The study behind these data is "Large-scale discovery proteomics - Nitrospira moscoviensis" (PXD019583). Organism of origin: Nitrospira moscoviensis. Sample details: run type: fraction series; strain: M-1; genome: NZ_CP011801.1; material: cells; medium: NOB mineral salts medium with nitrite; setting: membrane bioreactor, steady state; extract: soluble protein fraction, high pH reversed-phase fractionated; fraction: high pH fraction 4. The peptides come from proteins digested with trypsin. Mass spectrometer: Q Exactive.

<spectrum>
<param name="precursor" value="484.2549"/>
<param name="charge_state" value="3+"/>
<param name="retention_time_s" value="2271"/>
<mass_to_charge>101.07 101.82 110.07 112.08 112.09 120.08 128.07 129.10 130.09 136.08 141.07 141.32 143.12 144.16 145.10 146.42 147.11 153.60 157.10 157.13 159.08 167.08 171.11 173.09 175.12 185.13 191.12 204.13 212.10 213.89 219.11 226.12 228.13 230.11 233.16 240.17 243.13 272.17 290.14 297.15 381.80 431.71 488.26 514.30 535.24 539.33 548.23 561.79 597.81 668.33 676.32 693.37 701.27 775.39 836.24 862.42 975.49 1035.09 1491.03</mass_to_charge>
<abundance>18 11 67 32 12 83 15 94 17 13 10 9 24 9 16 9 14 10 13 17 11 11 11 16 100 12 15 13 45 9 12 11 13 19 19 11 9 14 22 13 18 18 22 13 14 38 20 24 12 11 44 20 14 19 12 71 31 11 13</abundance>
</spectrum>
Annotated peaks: y(1) +R 175.12, y(2) +D 290.14, y(4) +EE 548.23, y(5) +K 676.32, y(6) +V 775.39, y(7) +S 862.42, y(7)++ 431.71, y(8)++ +I 488.26, y(9)++ +F 561.79, b(2) +VG 157.10, a(2) 129.10, internal GT-H2O 141.07, internal TA-CO 145.10, internal GT 159.08, internal TA 173.09, internal AF-CO 191.12, internal GTA-H2O 212.10, internal AF 219.11, internal GTA 230.11, imm. R-NH3 112.09, imm. F 120.08
Peptide call: VGTAFISVKEEDR, probability 99%
PTMs: none | Elemental formula: C63H103N17O22 | Matched intensity: 53% | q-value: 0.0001